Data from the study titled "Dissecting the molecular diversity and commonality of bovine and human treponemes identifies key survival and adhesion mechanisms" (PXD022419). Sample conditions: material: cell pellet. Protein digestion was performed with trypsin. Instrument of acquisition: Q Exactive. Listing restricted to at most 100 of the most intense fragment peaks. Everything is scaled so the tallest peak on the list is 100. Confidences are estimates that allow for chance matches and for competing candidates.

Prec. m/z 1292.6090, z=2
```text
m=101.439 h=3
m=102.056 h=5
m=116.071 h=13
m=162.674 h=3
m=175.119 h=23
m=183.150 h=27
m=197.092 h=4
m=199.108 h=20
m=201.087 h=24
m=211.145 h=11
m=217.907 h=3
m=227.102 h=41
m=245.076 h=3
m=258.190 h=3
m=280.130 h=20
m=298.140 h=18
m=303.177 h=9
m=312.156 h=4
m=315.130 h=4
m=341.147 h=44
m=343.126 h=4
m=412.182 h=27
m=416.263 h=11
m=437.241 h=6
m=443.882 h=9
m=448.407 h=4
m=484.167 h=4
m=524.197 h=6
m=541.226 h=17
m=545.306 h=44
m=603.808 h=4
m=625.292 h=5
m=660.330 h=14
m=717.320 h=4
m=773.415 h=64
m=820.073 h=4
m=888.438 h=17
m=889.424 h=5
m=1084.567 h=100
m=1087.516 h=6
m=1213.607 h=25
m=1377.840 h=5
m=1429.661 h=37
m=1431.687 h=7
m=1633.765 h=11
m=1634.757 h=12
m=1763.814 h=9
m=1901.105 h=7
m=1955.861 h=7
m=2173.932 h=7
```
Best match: EAPLPENAEGFSEEPVDIDELQR
ID confidence: near certain
Modifications: none; Elemental formula: C111H170N28O43; Intensity explained: 84%; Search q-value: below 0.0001; From protein: Treponemal membrane protein A (HMPREF9195_01440, A0AA87NPU8); Residues: 284-306; Order not fixed by the main ion series: E1-A2, P5-E9, G10-F11, S12-E13, P15-V16
Explained peaks:
y9: 1084.57
y6: 773.42
y4: 545.31
internal-PEN: 341.15
internal-PE: 227.10
y12: 1429.66
internal-PENA: 412.18
internal-PL-28: 183.15
y10: 1213.61
b2: 201.09
y1: 175.12
b3-18: 280.13
internal-PE-28: 199.11
b3: 298.14
internal-PENAE: 541.23
y7: 888.44
y5: 660.33
y14 13C: 1634.76
y3: 416.26
internal-PL: 211.15
y14: 1633.77
y2: 303.18
y19^2: 1087.52
internal-PLPE: 437.24
a1: 102.06
internal-PVD: 312.16
internal-ENA: 315.13
internal-DE: 245.08